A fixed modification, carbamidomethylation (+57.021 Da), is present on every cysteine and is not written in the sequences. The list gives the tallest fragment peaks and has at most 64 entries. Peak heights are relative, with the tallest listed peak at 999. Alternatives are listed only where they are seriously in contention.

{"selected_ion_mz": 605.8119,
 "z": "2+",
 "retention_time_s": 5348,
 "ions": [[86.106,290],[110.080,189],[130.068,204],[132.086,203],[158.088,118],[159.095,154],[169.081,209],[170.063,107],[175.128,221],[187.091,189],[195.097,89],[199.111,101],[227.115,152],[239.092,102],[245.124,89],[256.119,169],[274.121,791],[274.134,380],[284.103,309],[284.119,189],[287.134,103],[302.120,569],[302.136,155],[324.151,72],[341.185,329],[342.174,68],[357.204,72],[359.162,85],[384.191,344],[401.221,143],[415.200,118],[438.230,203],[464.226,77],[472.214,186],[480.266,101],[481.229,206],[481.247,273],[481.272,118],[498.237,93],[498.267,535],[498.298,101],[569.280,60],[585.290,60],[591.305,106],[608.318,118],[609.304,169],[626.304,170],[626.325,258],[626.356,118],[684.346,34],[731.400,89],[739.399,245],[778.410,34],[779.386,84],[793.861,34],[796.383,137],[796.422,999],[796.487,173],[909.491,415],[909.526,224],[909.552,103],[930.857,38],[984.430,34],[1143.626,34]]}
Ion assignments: y(3) (401.22), y(4) (498.27), y(5) (626.33), y(6) (739.40), y(7) (796.42), y(8) (909.53), b(2) (302.12), b(3) (415.20), b(4) (472.21), b(5) (585.29), y(1)-NH3 (158.09), y(2)-NH3 (287.13), y(3)-NH3 (384.19), y(4)-H2O (480.27), y(4)-NH3 (481.25), y(5)-H2O (608.32), y(5)-NH3 (609.30), y(7)-H2O (778.41), y(7)-NH3 (779.39), b(2)-H2O (284.10), a(2) (274.12), int PPE (324.15)
Leading candidate: DWLGIQPPER
ID confidence: secure, 99%
Not ruled out: -
PTMs: none
Molecular formula: C55H83N15O16
Mass error: -4.1 ppm
Bond coverage: 6 of 9
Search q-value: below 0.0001
Observed mass: 1209.609 Da

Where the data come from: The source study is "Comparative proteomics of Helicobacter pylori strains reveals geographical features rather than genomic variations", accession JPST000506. The sample: organism: Helicobacter pylori. Protease: trypsin.